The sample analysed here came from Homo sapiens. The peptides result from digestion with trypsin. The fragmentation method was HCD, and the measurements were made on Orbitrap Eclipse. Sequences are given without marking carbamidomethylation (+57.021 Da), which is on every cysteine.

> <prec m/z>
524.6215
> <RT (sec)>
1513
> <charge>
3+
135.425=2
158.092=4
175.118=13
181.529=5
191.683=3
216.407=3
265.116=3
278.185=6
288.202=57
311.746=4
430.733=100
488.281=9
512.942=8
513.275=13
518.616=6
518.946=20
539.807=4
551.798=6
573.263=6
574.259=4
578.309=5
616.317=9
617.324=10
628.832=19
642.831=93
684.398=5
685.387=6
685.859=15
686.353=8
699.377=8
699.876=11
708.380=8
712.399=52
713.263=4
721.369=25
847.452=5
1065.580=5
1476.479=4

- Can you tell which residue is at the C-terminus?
  R, that is, arginine.

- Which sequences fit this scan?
  LARELESREAELR
Confidence: confident, 99%

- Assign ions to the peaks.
  158.092 [y1-NH3] | 175.118 [y1] | 288.202 [y2] | 430.733 [y7 2+] | 488.281 [y4] | 518.616 [p-H2O 3+] | 518.946 [p-NH3 3+] | 551.798 [y9 2+] | 578.309 [b10 2+] | 616.317 [y10 2+] | 617.324 [y5] | 642.831 [b11 2+] | 685.859 [y11-NH3 2+] | 699.377 [b12 2+] | 699.876 [b12 2+ M+1] | 712.399 [b6] | 721.369 [y12-NH3 2+]